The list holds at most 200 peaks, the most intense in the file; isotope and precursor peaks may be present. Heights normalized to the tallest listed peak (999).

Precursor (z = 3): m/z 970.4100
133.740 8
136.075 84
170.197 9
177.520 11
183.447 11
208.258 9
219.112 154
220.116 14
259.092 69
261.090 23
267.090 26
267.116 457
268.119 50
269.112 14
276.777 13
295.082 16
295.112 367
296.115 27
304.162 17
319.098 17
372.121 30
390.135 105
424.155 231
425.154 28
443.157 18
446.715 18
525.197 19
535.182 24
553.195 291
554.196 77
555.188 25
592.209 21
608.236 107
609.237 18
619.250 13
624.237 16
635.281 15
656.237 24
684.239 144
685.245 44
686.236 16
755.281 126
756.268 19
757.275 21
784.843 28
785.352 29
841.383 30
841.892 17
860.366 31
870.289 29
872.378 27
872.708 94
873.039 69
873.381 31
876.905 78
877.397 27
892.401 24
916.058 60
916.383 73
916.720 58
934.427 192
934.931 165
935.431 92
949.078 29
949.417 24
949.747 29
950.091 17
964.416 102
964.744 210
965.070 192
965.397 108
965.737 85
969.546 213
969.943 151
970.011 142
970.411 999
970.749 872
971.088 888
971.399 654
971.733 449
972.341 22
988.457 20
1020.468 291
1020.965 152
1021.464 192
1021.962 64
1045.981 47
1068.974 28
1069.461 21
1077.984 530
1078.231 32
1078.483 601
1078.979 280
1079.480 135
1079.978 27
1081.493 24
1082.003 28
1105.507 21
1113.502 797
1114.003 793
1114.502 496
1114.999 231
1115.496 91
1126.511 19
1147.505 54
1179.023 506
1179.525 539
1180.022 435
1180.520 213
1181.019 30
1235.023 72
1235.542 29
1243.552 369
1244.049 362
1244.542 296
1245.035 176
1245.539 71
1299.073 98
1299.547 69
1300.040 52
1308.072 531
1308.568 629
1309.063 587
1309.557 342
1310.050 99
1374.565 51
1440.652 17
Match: YMEEMADTADAIEM(ox)ATLDKEMAEER (98%)
Elemental formula: C118H189N29O48S4; Calculated monoisotopic mass: 2908.2123 Da; Precursor error: -1.4 ppm; Intensity explained: 83%; From protein: Dynactin subunit 1 (DCTN1, Q14203); Protein positions: 293-317
Annotated peaks: 136.075 (imm. Y), 259.092 (internal EE), 261.090 (internal ME), 267.116 (a_2), 268.119 (a_2 M+1), 295.112 (b_2), 296.115 (b_2 M+1), 304.162 (y_2), 372.121 (internal MEE-H2O), 390.135 (internal MEE), 424.155 (b_3), 446.715 (y_7^2), 535.182 (b_4-H2O), 553.195 (b_4), 554.196 (b_4 M+1), 635.281 (y_5), 684.239 (b_5), 685.245 (b_5 M+1), 755.281 (b_6), 784.843 (y_13^2), 841.383 (y_14^2), 841.892 (y_14^2 M+1), 870.289 (b_7), 872.378 (y_23^3), 876.905 (y_15^2), 916.058 (y_24^3), 934.427 (y_16^2), 934.931 (y_16^2 M+1), 935.431 (y_16^2 M+2), 949.078 (p-CH4SO^3), 949.417 (p-CH4SO^3 M+1), 949.747 (p-CH4SO^3 M+2), 964.416 (p-H2O^3), 964.744 (p-NH3^3), 965.070 (p-NH3^3 M+1), 965.397 (p-NH3^3 M+2), 965.737 (p-NH3^3 M+3), 970.411 (p^3), 970.749 (p^3 M+1), 971.088 (p^3 M+2), 1020.468 (y_18^2), 1020.965 (y_18^2 M+1), 1021.464 (y_18^2 M+2), 1021.962 (y_18^2 M+3), 1045.981 (y_19-CH4SO^2), 1068.974 (y_19-H2O^2), 1069.461 (y_19-NH3^2), 1077.984 (y_19^2), 1078.483 (y_19^2 M+1), 1078.979 (y_19^2 M+2), 1079.480 (y_19^2 M+3), 1113.502 (y_20^2), 1114.003 (y_20^2 M+1), 1114.502 (y_20^2 M+2), 1114.999 (y_20^2 M+3), 1179.023 (y_21^2), 1179.525 (y_21^2 M+1), 1180.022 (y_21^2 M+2), 1180.520 (y_21^2 M+3), 1235.023 (y_22-NH3^2), 1243.552 (y_22^2), 1244.049 (y_22^2 M+1), 1244.542 (y_22^2 M+2), 1245.035 (y_22^2 M+3), 1299.073 (y_23-H2O^2), 1299.547 (y_23-NH3^2), 1300.040 (y_23-NH3^2 M+1), 1308.072 (y_23^2), 1308.568 (y_23^2 M+1), 1309.063 (y_23^2 M+2), 1309.557 (y_23^2 M+3)

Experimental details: The origin of the sample is Homo sapiens. Protein cleavage by trypsin. The technique used to fragment the peptides was HCD.